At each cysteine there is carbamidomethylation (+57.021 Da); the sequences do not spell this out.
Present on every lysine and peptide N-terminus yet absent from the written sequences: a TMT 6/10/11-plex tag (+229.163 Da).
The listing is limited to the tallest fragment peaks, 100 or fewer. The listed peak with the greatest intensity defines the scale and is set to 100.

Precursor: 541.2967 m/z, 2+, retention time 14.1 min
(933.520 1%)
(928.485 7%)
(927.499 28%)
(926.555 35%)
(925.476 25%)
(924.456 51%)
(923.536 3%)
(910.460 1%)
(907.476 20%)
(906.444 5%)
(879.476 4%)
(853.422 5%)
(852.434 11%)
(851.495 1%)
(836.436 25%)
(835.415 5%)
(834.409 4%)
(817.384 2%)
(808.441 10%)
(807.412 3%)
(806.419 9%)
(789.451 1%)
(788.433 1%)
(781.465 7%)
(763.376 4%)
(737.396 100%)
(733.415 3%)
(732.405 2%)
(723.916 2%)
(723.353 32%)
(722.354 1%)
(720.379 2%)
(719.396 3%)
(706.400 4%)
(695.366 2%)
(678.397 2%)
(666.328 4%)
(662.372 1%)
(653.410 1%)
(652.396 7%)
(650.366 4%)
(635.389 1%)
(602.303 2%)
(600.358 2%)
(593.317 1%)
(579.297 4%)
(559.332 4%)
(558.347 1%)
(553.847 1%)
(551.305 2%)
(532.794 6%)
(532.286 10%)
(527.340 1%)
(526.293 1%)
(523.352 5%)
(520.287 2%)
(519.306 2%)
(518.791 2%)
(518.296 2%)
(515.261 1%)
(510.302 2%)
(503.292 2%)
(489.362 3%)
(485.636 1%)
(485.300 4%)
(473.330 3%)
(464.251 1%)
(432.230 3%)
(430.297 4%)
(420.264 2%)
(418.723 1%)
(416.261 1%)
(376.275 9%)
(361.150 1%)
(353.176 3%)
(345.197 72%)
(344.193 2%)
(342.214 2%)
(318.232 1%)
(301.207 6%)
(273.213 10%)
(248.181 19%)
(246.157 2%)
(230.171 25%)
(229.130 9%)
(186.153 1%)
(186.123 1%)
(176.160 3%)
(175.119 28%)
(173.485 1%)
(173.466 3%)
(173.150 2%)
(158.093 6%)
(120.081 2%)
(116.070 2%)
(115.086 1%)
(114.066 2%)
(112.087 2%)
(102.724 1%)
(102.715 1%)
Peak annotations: 175.119 is y1 | 246.157 is y2 | 416.261 is y4 | 503.292 is y5 | 650.366 is y6 | 737.396 is y7 | 345.197 is b1 | 432.230 is b2 | 579.297 is b3 | 666.328 is b4 | 723.353 is b5 | 836.436 is b6 | 907.476 is b7 | 158.093 is y1-17 | 229.130 is y2-17 | 342.214 is y3-17 | 551.305 is a3 | 808.441 is a6 | 879.476 is a7 | 532.286 is parent-18^2 | 112.087 is imm. R-17 | 120.081 is imm. F | 230.171 is tag ion
Peptide candidates:
1. N(deam)SFSGLAR - 99%
Chemical formula: C44[13C]4H77N12[15N]O15 | Monoisotopic mass: 1080.5767 Da | Precursor mass error: +2.0 ppm | Matched intensity: 50% | Bonds covered: 7 of 7 | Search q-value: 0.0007 | Protein: Fe-assimilating protein 1 (h43, Q9LD42) | Position in protein: 70-77 | Species: Chlamydomonas reinhardtii | Observed mass: 1080.579 Da

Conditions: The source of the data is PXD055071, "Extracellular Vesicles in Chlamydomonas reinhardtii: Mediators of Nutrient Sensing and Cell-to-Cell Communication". The sample analysed here came from Chlamydomonas reinhardtii. Experimental condition: material: extracellular vesicles from culture medium. Protease: trypsin. Instrument: Orbitrap Fusion, HCD.